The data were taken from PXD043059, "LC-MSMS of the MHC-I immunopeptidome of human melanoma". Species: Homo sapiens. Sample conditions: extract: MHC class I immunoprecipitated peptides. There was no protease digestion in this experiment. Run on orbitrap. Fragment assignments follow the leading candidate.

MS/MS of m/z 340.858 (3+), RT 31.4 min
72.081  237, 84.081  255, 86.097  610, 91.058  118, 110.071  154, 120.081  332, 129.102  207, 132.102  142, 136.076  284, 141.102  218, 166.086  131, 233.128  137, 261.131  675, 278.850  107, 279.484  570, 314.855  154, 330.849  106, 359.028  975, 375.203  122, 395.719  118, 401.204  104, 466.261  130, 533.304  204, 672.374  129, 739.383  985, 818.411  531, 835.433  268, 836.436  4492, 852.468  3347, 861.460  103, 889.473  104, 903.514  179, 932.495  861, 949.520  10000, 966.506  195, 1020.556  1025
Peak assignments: 132.10 [y1] | 533.30 [y5] | 852.47 [y7] | 949.52 [y8] | 672.37 [y6-17] | 835.43 [y7-17] | 932.50 [y8-17] | 466.26 [y8-18^2] | 141.10 [a2] | 1020.56 [parent] | 86.10 [L/I immonium] | 136.08 [Y immonium]
Sequence: APYRGRTSI
How sure: confident
Modifications: none | Molecular formula: C44H73N15O13 | Calculated monoisotopic mass: 1019.5512 Da | Intensity explained: 61% | Bond coverage: 4 of 8 | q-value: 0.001 | Order taken from the database: Y3-R4, G5-S8